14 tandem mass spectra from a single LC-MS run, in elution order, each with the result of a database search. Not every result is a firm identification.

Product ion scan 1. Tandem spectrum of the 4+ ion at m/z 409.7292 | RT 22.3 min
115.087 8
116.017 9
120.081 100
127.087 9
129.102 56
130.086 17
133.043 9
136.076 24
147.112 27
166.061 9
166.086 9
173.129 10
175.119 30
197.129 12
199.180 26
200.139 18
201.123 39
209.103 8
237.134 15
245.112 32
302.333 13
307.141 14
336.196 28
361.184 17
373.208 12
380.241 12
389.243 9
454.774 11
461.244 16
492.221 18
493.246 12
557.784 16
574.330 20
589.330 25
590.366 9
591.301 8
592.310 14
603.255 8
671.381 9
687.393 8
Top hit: RKEHILGGC[+57.0215]VIKPE (40%); alternatively another sequence or form (60%)
Peaks accounted for: imm C(cam) (133.04); y2 (245.11); y3 (373.21); b6-H2O^2 (380.24); b6^2 (389.24); b12-H2O^2 (687.39)

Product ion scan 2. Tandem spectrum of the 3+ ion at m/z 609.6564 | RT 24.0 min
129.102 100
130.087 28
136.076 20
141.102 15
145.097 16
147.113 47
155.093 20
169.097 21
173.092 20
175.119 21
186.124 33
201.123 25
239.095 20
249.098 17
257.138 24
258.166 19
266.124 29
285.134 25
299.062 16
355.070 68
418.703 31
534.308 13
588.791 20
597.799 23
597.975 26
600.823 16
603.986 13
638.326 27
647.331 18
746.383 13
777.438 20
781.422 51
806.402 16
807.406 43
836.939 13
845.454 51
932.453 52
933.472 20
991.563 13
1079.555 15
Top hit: HQALRDDTLGSVMAGKK (90%)
Peaks accounted for: y1-H2O (129.10); y1-NH3 (130.09); y1 (147.11); b2-NH3 (249.10); b2 (266.12); b7^2 (418.70); y5 (534.31); b11-H2O^2 (588.79); b11^2 (597.80); parent-NH3^3 (603.99); b12-H2O^2 (638.33); b12^2 (647.33); y8 (777.44); y15^2 (781.42); y16-NH3^2 (836.94); y16^2 (845.45); y10 (991.56)

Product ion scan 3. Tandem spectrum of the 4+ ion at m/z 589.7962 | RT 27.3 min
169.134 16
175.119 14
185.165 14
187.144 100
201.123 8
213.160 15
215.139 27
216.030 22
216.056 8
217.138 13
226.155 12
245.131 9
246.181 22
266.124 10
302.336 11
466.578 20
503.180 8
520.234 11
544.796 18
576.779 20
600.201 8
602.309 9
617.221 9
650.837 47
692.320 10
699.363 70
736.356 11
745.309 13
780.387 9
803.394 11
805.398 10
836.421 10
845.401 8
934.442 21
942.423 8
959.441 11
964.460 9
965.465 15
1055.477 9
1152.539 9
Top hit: TLKPEM[+15.9949]ENPPDAGRGDC[+57.0215]IIVK (90%)
Peaks accounted for: internal IV-CO (185.17); a2 (187.14); internal IV (213.16); b2 (215.14); internal KP (226.16); y2 (246.18); y13^3 (466.58); internal PEM[+15.9949]E (503.18); y10^2 (544.80); y11^2 (602.31); internal PEM[+15.9949]EN (617.22); y12^2 (650.84); y13^2 (699.36); b7 (845.40); b8-NH3 (942.42); b8 (959.44)

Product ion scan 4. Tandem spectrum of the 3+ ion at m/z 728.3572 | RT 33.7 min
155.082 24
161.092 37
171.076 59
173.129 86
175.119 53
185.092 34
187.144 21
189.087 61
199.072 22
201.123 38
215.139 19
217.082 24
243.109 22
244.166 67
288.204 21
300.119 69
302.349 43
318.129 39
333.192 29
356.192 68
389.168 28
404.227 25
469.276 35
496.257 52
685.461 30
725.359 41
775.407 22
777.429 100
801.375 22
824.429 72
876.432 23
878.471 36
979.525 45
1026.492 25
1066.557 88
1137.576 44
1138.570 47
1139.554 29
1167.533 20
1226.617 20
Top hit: NLQLVHENSEQALESC[+57.0215]RR (55%); alternatively another sequence or form (45%)
Peaks accounted for: y1 (175.12); b3 (356.19); b4 (469.28); y17-NH3^2 (1026.49)

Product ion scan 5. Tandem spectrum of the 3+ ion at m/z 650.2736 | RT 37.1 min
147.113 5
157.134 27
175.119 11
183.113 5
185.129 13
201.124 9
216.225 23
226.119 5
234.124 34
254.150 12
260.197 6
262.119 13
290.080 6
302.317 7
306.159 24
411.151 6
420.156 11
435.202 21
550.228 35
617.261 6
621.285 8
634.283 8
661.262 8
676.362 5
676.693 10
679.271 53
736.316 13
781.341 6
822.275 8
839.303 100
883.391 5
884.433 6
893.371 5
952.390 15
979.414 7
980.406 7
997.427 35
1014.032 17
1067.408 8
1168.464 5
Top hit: NFDKEFTDIC[+57.0215]EDEMR (99%)
Peaks accounted for: y1 (175.12); a2 (234.12); b2 (262.12); internal C[+57.0215]E (290.08); y2 (306.16); y6-H2O^2 (411.15); y6^2 (420.16); y3 (435.20); y4 (550.23); b5-NH3 (617.26); b5 (634.28); y5-H2O (661.26); y5 (679.27); y6-NH3 (822.28); y6 (839.30); y7 (952.39); b8-H2O (979.41); b8-NH3 (980.41); b8 (997.43); y8 (1067.41); y9 (1168.46)

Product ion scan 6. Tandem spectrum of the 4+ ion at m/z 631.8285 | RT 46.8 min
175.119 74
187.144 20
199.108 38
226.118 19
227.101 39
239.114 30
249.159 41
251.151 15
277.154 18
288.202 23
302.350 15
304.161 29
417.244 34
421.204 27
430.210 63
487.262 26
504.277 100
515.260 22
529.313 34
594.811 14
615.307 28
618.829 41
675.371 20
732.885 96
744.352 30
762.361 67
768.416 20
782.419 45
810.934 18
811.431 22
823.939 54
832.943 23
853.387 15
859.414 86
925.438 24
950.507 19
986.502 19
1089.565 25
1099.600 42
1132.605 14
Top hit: no peptide assigned

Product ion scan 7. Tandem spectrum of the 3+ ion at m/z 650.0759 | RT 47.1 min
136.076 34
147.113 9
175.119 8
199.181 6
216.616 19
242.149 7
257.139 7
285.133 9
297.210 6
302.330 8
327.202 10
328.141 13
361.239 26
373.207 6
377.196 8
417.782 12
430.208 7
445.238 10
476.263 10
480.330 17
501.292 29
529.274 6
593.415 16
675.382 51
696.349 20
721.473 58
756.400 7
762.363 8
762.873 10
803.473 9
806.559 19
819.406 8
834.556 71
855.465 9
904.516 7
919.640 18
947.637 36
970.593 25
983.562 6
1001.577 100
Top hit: RPLILQLIPTKPGQFVK (99%)
Peaks accounted for: y1 (147.11); b3-H2O^2 (175.12); internal LQ (242.15); b5^2 (297.21); internal PTK (327.20); b6^2 (361.24); b7^2 (417.78); internal PGQF (430.21); b4 (480.33); y9^2 (501.29); internal PGQFV (529.27); b5 (593.42); y6 (675.38); b6 (721.47); y7 (803.47); a7 (806.56); b7 (834.56); y8 (904.52); a8 (919.64); b8 (947.64); y9-H2O (983.56); y9 (1001.58)

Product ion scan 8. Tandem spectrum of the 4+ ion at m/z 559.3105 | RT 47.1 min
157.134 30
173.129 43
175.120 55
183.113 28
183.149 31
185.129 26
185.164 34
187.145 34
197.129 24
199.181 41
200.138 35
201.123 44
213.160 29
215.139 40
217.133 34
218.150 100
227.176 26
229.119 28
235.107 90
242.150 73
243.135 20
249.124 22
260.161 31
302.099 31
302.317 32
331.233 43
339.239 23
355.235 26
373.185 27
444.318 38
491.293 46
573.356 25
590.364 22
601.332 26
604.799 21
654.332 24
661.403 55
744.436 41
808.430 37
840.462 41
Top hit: LKVLTPFQVDDAVM[+15.9949]AVTSKR (90%)
Peaks accounted for: y1 (175.12); y4 (491.29); y5 (590.36); y11^2 (604.80); y12^2 (654.33); y6 (661.40); y7-CH4SO (744.44); y7 (808.43)

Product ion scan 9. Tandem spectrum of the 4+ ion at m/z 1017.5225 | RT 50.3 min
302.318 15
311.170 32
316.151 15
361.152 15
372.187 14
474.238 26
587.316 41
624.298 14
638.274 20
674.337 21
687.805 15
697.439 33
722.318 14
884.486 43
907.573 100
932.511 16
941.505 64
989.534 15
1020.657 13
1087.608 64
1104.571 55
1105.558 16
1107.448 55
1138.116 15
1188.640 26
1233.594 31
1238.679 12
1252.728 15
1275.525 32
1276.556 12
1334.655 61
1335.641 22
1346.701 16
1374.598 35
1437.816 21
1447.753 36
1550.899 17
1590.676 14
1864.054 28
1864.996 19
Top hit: not identified

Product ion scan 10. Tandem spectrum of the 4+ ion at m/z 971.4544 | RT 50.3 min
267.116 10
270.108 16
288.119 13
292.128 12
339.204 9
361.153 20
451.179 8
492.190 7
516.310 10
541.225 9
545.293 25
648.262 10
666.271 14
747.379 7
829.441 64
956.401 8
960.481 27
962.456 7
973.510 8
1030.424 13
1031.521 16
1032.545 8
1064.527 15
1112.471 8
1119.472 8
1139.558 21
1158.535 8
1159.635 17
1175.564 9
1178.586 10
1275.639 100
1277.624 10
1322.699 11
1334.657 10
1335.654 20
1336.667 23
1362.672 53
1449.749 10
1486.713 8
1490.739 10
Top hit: none found

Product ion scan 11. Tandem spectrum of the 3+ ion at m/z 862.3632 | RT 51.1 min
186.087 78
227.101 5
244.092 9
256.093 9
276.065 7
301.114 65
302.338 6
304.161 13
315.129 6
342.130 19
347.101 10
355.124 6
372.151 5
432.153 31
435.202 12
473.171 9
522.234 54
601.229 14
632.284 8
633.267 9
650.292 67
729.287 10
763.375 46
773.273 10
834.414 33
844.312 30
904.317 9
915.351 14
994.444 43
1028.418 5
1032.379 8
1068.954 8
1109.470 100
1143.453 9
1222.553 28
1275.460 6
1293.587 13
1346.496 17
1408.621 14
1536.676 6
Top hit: unidentified

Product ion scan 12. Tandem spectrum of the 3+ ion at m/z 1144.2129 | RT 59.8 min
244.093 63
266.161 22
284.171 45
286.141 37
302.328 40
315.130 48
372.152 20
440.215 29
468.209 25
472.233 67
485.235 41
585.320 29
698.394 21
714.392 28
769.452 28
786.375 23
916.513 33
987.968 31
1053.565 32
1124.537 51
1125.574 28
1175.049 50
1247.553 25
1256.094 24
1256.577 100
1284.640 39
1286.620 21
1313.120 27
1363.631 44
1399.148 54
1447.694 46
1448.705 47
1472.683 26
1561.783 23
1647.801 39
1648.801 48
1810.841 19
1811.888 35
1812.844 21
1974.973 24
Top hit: no confident match

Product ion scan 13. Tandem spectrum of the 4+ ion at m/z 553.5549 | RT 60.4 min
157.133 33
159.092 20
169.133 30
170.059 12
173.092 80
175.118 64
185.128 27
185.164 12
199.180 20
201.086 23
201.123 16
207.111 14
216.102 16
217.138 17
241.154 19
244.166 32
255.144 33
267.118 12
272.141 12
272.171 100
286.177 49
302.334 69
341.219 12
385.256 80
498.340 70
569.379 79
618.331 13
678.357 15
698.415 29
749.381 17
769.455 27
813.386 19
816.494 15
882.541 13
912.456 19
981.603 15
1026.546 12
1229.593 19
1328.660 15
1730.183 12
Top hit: no confident match

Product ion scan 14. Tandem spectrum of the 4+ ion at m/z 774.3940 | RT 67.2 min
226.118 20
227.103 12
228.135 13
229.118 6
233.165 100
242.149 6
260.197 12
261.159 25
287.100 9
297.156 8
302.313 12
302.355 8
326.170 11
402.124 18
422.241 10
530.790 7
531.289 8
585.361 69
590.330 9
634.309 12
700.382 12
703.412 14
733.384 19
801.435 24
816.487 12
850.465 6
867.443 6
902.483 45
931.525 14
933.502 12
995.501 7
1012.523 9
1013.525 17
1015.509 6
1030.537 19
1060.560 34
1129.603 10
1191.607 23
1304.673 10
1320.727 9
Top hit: FIPLIHELLDEMIDNGDVQTTDPEVLK (90%)
Peaks accounted for: internal PE (227.10); internal VQ (228.14); internal LD (229.12); a2 (233.17); y2 (260.20); b2 (261.16); internal DNG (287.10); internal PEV (326.17); internal DNGD (402.12); y5 (585.36); internal PLIHE (590.33); y6 (700.38); internal PLIHEL (703.41); y7 (801.44); y8 (902.48); y9-H2O (1012.52); y9-NH3 (1013.53); y9 (1030.54); y10 (1129.60); b11 (1320.73)

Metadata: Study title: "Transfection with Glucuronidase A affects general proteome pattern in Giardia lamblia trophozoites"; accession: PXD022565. The biological material was derived from Giardia duodenalis assemblage B. Proteins were cut into peptides with trypsin. Spectra were acquired by HCD fragmentation; the instrument was Q Exactive HF.